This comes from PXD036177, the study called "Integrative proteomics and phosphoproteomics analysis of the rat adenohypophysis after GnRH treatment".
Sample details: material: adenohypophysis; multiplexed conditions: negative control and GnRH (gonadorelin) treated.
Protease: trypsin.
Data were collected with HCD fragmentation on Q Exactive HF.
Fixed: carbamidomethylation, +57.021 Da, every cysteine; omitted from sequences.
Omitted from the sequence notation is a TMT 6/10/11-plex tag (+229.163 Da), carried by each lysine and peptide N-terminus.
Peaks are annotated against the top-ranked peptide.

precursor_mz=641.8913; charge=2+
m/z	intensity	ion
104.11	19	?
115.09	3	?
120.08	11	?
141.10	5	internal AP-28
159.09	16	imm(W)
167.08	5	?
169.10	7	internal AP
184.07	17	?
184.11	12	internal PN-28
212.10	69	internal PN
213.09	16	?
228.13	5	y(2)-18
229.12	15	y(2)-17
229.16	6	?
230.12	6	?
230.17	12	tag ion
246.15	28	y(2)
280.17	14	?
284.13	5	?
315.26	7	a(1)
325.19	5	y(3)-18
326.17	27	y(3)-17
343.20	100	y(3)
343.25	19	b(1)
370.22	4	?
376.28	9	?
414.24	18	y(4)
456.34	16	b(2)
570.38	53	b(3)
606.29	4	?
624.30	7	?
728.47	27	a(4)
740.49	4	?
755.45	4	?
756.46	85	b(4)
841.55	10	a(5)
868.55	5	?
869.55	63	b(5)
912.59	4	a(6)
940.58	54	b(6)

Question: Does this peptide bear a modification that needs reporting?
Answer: Negative.

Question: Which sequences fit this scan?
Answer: ILNWIAPNL
Reliability: 99%

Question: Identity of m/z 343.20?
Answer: The ion at m/z 343.20 is y(3), corresponding to the last 3 residues (PNL), charge 1+.